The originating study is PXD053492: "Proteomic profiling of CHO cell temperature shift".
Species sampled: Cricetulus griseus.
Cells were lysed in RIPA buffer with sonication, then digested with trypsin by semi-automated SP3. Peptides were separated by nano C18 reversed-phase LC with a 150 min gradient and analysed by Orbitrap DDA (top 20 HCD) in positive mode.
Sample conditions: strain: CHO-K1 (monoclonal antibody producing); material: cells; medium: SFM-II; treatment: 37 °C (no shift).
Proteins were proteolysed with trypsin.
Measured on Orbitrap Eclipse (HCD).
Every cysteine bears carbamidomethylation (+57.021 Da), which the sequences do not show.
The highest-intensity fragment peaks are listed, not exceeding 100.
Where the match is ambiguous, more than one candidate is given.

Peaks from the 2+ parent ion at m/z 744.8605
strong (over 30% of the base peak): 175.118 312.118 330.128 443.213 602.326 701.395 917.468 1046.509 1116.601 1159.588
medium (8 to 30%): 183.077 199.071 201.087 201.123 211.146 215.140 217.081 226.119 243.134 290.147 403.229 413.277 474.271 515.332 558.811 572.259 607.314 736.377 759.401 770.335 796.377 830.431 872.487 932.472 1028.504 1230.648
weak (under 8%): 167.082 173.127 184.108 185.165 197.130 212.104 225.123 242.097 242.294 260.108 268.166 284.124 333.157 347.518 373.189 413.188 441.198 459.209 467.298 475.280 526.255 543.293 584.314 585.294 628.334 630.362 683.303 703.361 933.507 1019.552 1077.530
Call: [+42.0106]-ASELESEVQAIDR 99%
Modified residues: acetylation on the N-terminus | Molecular formula: C61H101N17O26 | Matched intensity: 65% | Cleavages seen: 11 of 12 | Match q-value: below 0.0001 | Precursor neutral mass: 1487.706 Da | Order taken from the database: A1-S2
Matched peaks: [(175.12, "y1"), (290.15, "y2"), (403.23, "y3"), (474.27, "y4"), (602.33, "y5"), (701.40, "y6"), (830.43, "y7"), (917.47, "y8"), (1046.51, "y9"), (1159.59, "y10"), (201.09, "b2"), (330.13, "b3"), (443.21, "b4"), (572.26, "b5"), (584.31, "y5-H2O"), (585.29, "y5-NH3"), (1028.50, "y9-H2O"), (183.08, "b2-H2O"), (312.12, "b3-H2O"), (199.07, "int SE-H2O"), (215.14, "int EL-CO"), (217.08, "int SE"), (225.12, "int EL-H2O"), (243.13, "int EL"), (459.21, "int SELE")]